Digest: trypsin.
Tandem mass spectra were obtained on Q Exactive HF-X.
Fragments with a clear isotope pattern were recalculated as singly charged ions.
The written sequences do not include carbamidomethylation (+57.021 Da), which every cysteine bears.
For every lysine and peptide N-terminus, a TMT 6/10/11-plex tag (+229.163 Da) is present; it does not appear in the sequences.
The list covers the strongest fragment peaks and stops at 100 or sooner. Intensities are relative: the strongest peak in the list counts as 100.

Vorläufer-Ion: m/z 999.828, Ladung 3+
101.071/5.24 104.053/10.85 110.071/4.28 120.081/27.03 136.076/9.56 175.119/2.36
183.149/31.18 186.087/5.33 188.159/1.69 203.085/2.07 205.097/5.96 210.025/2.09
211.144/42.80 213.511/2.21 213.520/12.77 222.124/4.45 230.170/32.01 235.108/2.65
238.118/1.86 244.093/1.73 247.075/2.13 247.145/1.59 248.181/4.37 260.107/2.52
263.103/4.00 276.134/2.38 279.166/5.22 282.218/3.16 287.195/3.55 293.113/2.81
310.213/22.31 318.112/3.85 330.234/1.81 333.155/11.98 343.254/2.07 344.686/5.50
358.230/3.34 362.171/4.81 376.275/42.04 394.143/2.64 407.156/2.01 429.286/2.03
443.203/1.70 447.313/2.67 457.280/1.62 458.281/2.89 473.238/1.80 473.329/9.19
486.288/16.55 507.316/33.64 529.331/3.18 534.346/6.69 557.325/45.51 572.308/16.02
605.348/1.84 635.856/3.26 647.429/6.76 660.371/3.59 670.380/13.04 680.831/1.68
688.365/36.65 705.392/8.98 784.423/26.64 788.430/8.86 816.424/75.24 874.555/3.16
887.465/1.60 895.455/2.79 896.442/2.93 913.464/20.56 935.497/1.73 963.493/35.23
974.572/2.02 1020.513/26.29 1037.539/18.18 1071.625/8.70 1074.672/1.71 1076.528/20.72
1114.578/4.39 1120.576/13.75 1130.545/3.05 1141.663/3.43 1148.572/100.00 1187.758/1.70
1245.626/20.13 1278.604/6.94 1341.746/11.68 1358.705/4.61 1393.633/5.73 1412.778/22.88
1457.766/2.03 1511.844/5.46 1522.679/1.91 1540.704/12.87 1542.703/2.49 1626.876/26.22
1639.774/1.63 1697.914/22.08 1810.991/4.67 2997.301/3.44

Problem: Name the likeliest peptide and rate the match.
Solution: GAQAMQFGQPLVFDMAYENYMK (confidence 0.99)

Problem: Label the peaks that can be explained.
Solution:
101.071	imm(Q)
104.053	imm(M)
120.081	imm(F)
136.076	imm(Y)
183.149	int PL-CO
186.087	int GQ
203.085	int AM
205.097	int FG
211.144	int PL
230.170	whole tag
235.108	int AY
244.093	int EN
247.075	int DM
247.145	int VF
260.107	int MQ
263.103	int FD
276.134	int QF
287.195	b1
293.113	int YE
310.213	int PLV
318.112	int DMA
330.234	a2
333.155	int QFG
358.230	b2
362.171	int VFD
376.275	y1
394.143	int FDM
407.156	int YEN
457.280	int PLVF
486.288	b3
507.316	y2
529.331	a4
557.325	b4
572.308	int PLVFD
660.371	a5
670.380	y3
688.365	b5
784.423	y4
788.430	a6
816.424	b6
895.455	y5-H2O
896.442	y5-NH3
913.464	y5
935.497	a7
963.493	b7
1020.513	b8
1076.528	y6
1120.576	a9
1148.572	b9
1245.626	b10
1278.604	y8
1358.705	b11
1393.633	y9
1457.766	b12
1522.679	y10-H2O
1540.704	y10
1639.774	y11